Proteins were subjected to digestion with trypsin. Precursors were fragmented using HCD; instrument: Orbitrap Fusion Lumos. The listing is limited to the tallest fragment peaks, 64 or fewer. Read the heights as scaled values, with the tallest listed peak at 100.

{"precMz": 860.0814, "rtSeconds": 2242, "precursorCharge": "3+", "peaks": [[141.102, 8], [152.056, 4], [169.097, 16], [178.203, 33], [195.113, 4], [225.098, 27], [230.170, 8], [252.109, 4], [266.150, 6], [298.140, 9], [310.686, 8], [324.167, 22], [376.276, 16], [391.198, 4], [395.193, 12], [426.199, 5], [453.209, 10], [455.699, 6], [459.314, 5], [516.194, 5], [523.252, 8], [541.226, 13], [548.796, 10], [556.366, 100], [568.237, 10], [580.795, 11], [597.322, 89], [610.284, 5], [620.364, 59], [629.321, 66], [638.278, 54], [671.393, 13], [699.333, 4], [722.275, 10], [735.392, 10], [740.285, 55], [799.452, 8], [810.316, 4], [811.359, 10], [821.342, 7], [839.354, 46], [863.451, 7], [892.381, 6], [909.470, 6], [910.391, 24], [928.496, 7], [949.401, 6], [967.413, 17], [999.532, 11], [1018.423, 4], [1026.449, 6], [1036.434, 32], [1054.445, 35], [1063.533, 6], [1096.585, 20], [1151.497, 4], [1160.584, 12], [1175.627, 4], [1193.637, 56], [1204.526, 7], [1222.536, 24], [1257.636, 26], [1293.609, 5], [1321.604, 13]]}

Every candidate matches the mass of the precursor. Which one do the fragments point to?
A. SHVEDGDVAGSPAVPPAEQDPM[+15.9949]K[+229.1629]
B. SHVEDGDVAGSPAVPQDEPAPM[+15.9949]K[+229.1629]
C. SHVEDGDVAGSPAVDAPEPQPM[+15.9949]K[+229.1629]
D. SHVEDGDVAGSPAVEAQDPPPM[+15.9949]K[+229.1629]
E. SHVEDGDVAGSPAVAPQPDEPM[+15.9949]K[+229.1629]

A - SHVEDGDVAGSPAVPPAEQDPM[+15.9949]K[+229.1629].

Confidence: very likely, 95%
Fragment assignments: 141.102 (int. PA-28), 169.097 (int. PA), 195.113 (int. PP), 225.098 (b2), 230.170 (whole tag), 266.150 (int. PPA), 298.140 (int. PAE), 310.686 (y3^2), 324.167 (b3), 376.276 (y1), 395.193 (int. PPAE), 426.199 (int. PAEQ), 453.209 (b4), 455.699 (b9^2), 459.314 (y2-64), 523.252 (int. PPAEQ), 541.226 (int. PAEQD), 548.796 (y8-64^2), 556.366 (y3-64), 568.237 (b5), 580.795 (y8^2), 597.322 (y9-64^2), 620.364 (y3), 629.321 (y9^2), 638.278 (int. PPAEQD), 671.393 (y4-64), 722.275 (b7-18), 735.392 (y4), 740.285 (b7), 799.452 (y5-64), 811.359 (a8), 821.342 (b8-18), 839.354 (b8), 863.451 (y5), 892.381 (b9-18), 910.391 (b9), 928.496 (y6-64), 949.401 (b10-18), 967.413 (b10), 999.532 (y7-64), 1026.449 (a11), 1036.434 (b11-18), 1054.445 (b11), 1063.533 (y7), 1096.585 (y8-64), 1151.497 (b12), 1160.584 (y8), 1193.637 (y9-64), 1204.526 (b13-18), 1222.536 (b13), 1257.636 (y9), 1293.609 (a14), 1321.604 (b14)